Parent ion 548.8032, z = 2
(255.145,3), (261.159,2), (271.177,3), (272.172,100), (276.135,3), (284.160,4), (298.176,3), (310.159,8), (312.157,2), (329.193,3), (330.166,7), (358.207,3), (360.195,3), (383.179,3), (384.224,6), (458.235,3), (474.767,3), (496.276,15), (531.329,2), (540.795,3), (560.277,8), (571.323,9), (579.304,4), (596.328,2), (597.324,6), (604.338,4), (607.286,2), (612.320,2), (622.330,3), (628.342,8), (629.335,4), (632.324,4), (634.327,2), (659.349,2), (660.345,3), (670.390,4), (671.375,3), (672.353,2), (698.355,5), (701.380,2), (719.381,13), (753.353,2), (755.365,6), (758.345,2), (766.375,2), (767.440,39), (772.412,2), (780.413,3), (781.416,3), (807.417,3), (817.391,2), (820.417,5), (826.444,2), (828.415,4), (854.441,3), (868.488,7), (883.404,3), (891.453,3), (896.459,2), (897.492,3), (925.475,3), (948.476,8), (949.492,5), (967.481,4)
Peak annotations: 272.172 (y2); 767.440 (y7); 496.276 (internal PVLAD); 571.323 (y5); 330.166 (b3); 868.488 (y8); 384.224 (y7++); 670.390 (y6); 298.176 (internal TPV); 458.235 (y4); 255.145 (y2-NH3); 312.157 (b3-H2O)
Sequences that fit:
1. DITPVLADPR | 0.99
PTMs: none | Calculated monoisotopic mass: 1095.5924 Da | Precursor mass error: -0.5 ppm | Matched intensity: 51% | Cleavages seen: 6 of 9 | From protein: Adenine phosphoribosyltransferase (apt, Q1D1H1) | Residues: 36-45 | Precursor neutral mass: 1095.592 Da | Order not fixed by the main ion series: D1-I2, A7-D8, P9-R10

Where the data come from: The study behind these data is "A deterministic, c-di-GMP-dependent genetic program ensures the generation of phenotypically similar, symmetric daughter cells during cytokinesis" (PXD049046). Sample: Myxococcus xanthus. Protein cleavage by trypsin. Instrument: Orbitrap Exploris 480; fragmentation: HCD.